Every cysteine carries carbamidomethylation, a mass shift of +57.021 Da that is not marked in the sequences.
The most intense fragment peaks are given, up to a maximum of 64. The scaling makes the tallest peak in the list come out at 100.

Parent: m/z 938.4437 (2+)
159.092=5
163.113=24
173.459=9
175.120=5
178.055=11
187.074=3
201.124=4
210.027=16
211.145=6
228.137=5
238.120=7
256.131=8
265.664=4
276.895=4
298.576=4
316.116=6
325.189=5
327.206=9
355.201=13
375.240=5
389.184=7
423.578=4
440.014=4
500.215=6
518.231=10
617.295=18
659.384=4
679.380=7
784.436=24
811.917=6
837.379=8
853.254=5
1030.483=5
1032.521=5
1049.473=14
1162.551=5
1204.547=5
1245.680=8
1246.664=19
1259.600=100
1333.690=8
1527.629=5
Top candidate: FDPSAVPLPDTDMDSLR, 90%
Elemental formula: C81H126N20O29S
Calculated mass: 1874.8720 Da
Mass error: +0.4 ppm
Cleavages seen: 7 of 16
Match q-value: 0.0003
Stretches of unproven order: F1-A5, P9-D10, T11-D14, S15-L16
Ions assigned: {"y1": 175.120, "PSA-18 internal": 238.120, "PSA internal": 256.131, "PSAV internal": 355.201, "y3": 375.240, "b5-18": 500.215, "b5": 518.231, "b6": 617.295, "y7": 837.379, "y9": 1049.473, "y10": 1162.551, "y11": 1259.600}

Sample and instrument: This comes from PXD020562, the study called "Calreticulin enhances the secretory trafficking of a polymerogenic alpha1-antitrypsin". Sample from Homo sapiens. Sample conditions: strain: Huh7.5; material: hepatoma cells; treatment: transfected with eYFP-ATZ; extract: GFP-Trap pull-down of eYFP-ATZ. Cleavage enzyme: trypsin. The spectra were recorded with HCD fragmentation.